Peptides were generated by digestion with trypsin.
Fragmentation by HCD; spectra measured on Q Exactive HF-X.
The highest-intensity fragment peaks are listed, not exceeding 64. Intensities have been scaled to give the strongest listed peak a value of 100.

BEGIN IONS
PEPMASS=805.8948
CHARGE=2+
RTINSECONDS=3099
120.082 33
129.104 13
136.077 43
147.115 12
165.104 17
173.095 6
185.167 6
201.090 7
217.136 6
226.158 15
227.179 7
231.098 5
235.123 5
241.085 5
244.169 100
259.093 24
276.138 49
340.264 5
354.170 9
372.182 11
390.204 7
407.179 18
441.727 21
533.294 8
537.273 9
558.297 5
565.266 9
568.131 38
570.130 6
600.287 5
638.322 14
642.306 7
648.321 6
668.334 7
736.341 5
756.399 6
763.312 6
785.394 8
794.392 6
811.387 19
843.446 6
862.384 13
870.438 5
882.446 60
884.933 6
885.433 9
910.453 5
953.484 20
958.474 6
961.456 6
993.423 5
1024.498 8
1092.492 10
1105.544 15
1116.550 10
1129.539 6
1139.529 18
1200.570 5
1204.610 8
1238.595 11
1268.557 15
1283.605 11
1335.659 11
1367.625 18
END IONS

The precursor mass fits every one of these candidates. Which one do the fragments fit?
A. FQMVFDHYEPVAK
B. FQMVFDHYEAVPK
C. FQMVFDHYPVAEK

B

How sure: very strong, 99%
Assignments:
mz,ion
120.082,imm F
129.104,y(1)-H2O
136.077,imm Y
147.115,y(1)
226.158,y(2)-H2O
244.169,y(2)
276.138,b(2)
407.179,b(3)
668.334,y(11) 2+
843.446,y(7)
958.474,y(8)
1105.544,y(9)
1204.610,y(10)
1268.557,b(10)
1335.659,y(11)
1367.625,b(11)